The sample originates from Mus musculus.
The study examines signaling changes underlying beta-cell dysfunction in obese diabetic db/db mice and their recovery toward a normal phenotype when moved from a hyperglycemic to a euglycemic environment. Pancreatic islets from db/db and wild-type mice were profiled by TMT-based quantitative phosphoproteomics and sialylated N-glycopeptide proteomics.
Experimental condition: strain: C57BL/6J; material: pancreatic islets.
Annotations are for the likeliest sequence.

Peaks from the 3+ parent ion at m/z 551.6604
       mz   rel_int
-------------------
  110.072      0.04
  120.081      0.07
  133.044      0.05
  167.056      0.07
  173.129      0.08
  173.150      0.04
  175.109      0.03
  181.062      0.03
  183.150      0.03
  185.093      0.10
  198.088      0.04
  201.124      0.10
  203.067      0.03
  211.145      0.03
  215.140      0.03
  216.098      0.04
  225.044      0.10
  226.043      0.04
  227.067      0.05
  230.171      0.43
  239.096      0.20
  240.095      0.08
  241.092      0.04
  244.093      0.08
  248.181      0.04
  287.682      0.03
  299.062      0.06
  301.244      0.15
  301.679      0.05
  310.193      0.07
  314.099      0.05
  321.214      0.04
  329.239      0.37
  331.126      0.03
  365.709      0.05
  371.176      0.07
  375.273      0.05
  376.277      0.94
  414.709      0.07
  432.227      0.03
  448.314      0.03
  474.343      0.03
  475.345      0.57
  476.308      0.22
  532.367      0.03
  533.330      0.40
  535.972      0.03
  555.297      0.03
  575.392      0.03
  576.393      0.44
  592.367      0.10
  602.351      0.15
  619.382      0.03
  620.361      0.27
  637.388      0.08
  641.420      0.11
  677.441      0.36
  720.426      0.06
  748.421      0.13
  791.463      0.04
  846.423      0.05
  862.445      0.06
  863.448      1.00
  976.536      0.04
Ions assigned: {"120.08": "immonium F", "173.13": "int TV-CO", "198.09": "int SQ-H2O", "201.12": "int TV", "215.14": "int LT", "216.10": "int SQ", "230.17": "tag ion", "244.09": "int QN(deam)", "301.24": "a1+", "329.24": "b1+", "331.13": "int SQN(deam)", "376.28": "y1+", "448.31": "a2+", "475.35": "y2+", "476.31": "b2+", "533.33": "b3+", "576.39": "y3+", "592.37": "a4+", "602.35": "b4-H2O+", "620.36": "b4+", "677.44": "y4+", "720.43": "a5+", "748.42": "b5+", "846.42": "b6-NH3+", "863.45": "b6+", "976.54": "b7+"}
Peptide call: (tmt)-VFGSQN(deam)LTTVK(tmt) [0.98]
PTMs: a TMT 6/10/11-plex tag on the N-terminus, deamidation on N6 and a TMT 6/10/11-plex tag on K11
Monoisotopic mass: 1651.9551 Da
Share of listed intensity explained: 75%